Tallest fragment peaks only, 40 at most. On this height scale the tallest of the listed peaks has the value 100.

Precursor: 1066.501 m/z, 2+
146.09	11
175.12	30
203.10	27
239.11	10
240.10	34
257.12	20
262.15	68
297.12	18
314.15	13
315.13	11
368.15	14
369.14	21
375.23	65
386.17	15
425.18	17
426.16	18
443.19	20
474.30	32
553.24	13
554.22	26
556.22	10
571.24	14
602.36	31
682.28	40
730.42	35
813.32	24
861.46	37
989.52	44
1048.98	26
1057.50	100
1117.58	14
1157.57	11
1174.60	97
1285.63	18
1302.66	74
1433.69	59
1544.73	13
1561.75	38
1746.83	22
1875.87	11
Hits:
1. QQQ[+0.9840]GQQMQGQQMQQVISR | near certain
Theoretical neutral mass: 2130.9899 Da; Intensity explained: 92%; Bond coverage: 16 of 17; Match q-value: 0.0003; Observed mass: 2130.987 Da; Residues the ladder does not order: none
Fragment ions: [(175.12, "y1"), (262.15, "y2"), (375.23, "y3"), (474.30, "y4"), (602.36, "y5"), (730.42, "y6"), (861.46, "y7"), (989.52, "y8"), (1117.58, "y9"), (1174.60, "y10"), (1302.66, "y11"), (1433.69, "y12"), (1561.75, "y13"), (1746.83, "y15"), (1875.87, "y16"), (257.12, "b2"), (386.17, "b3"), (443.19, "b4"), (571.24, "b5"), (1157.57, "y10-NH3"), (1285.63, "y11-NH3"), (1544.73, "y13-NH3"), (239.11, "b2-H2O"), (240.10, "b2-NH3"), (368.15, "b3-H2O"), (369.14, "b3-NH3"), (425.18, "b4-H2O"), (426.16, "b4-NH3"), (553.24, "b5-H2O"), (554.22, "b5-NH3"), (682.28, "b6-NH3"), (813.32, "b7-NH3"), (1057.50, "p-H2O++"), (314.15, "int(GQQ)"), (315.13, "int(QQ[+0.9840]G)")]

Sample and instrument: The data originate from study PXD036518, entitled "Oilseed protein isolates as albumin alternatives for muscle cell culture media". Sample details: organism: Brassica napus; material: rapeseed protein isolate; extract: alkaline extraction, acid precipitation, soluble at pH 7.2, ultrafiltration 3 kDa. Protease for the digest: trypsin. The spectra come from Orbitrap Exploris 480, and fragmentation was by HCD.